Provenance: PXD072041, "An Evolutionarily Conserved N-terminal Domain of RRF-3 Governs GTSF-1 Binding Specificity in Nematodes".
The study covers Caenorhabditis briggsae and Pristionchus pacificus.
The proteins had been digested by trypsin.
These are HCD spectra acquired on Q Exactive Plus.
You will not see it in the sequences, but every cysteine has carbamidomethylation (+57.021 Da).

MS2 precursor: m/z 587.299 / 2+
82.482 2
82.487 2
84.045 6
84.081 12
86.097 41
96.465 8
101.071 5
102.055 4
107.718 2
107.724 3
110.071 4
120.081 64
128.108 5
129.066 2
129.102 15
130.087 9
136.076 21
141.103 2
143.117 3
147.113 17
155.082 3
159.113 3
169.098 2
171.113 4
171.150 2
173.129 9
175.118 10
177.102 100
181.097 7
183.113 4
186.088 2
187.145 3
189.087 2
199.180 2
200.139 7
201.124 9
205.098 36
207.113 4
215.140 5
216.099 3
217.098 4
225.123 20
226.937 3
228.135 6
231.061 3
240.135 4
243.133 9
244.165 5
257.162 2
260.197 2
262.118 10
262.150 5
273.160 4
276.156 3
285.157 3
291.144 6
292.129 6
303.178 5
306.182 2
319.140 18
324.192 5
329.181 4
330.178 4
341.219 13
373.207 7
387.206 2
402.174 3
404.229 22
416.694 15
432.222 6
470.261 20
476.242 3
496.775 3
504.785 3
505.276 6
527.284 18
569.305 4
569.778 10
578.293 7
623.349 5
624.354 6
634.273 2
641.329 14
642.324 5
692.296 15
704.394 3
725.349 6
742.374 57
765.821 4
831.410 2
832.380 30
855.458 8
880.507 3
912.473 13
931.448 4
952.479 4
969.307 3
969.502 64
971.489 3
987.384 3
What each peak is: 147.113: y1 +K, 276.156: y2 +E, 373.207: y3 +P, 470.261: y4 +P, 527.284: y5 +G, 641.329: y6 +N, 742.374: y7 +T, 855.458: y8 +I, 912.473: y9 +G, 969.502: y10 +G, 205.098: b2 +GF, 262.118: b3 +G, 319.140: b4 +G, 432.222: b5 +I, 129.102: y1-H2O, 130.087: y1-NH3, 725.349: y7-NH3, 952.479: y10-NH3, 177.102: a2, 291.144: a4, 404.229: a5, 578.293: p-H2O++, 143.117: internal-GI-CO, 155.082: internal-GP, 171.113: internal-GI, 187.145: internal-IT-CO, 215.140: internal-IT, 216.099: internal-TN, 228.135: internal-GGI, 329.181: internal-ITN, 84.045: imm E-H2O, 84.081: imm K-NH3, 86.097: imm L/I, 102.055: imm E, 120.081: imm F
Rank 1: GFGGITNGPPEK
Chance of being right: 99%
Runners-up: none
Modified residues: none
Molecular formula: C52H80N14O17
Calculated mass: 1172.5826 Da
Matched intensity: 63%
Cleavages seen: 10 of 11
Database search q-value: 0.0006
Residues the ladder does not order: G1-F2